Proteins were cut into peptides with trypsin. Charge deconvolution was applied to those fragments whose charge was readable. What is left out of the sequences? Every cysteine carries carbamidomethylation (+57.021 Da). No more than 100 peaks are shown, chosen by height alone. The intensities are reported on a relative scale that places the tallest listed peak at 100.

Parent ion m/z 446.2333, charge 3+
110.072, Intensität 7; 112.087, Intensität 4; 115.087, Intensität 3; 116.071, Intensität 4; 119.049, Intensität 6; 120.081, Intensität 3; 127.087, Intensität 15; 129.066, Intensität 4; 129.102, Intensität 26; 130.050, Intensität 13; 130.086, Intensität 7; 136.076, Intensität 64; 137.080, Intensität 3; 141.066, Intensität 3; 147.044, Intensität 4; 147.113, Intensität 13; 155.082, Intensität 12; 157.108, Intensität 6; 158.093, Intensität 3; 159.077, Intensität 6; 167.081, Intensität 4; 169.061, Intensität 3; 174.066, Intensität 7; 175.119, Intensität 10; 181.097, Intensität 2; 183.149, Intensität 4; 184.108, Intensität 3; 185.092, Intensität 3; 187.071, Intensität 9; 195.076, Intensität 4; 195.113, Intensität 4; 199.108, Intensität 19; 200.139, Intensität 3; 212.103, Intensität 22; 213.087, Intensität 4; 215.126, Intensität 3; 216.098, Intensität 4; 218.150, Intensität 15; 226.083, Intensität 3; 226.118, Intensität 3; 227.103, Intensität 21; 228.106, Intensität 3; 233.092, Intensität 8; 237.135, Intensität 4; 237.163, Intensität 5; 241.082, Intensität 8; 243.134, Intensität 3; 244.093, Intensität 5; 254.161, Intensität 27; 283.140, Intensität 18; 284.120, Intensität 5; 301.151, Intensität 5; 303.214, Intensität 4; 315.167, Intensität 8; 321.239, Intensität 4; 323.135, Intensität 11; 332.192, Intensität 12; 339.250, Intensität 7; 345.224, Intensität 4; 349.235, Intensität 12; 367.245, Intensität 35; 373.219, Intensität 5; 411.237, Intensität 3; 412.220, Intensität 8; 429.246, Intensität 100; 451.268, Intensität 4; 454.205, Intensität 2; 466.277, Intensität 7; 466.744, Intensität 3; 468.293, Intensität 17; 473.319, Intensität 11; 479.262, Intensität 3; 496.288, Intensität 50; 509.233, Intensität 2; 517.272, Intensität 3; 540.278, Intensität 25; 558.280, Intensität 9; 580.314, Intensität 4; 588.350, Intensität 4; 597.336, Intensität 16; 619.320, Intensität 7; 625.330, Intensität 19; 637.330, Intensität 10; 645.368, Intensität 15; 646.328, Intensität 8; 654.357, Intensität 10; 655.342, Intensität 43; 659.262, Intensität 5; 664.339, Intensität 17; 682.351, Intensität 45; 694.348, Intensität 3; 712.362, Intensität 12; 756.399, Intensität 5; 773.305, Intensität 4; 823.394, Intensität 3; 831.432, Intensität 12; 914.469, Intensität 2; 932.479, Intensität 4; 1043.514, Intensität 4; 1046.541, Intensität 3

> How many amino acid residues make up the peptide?
Peptide length = 12 residues.

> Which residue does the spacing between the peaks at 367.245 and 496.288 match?
Observed 129.043, residue mass 129.043, matched to glutamate (E).

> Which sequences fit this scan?
RPLEEGPEPNAK
Chance of being right: 99%

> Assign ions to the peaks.
y1 +K = 147.113, y2 +A = 218.150, y3 +N = 332.192, y4 +P = 429.246, y4^2+ = 215.126, y6 +PE = 655.342, y7 +G = 712.362, b2 +RP = 254.161, b3 +L = 367.245, b4 +E = 496.288, b5 +E = 625.330, b6 +G = 682.351, y1-H2O = 129.102, y1-NH3 = 130.086, y2-H2O = 200.139, y3-NH3 = 315.167, y4-H2O = 411.237, y4-NH3 = 412.220, y5-H2O = 540.278, y6-H2O = 637.330, y7-H2O = 694.348, y8-H2O = 823.394, b2-NH3 = 237.135, b3-H2O = 349.235, b3-H2O^2+ = 175.119, b4-NH3 = 479.262, b6-H2O = 664.339, a3 = 339.250, a4 = 468.293, a5 = 597.336, a6 = 654.357, int GP-CO = 127.087, int GP = 155.082, int EG-CO = 159.077, int EG-H2O = 169.061, int PN-CO = 184.108, int EG = 187.071, int PE-CO = 199.108, int PN = 212.103, int PE = 227.103, int LE = 243.134, int PNA = 283.140, int PEPNA = 509.233, imm R-NH3 = 112.087, int PE M+1 = 228.106

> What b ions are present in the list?
b2, b3, b4, b5 and b6.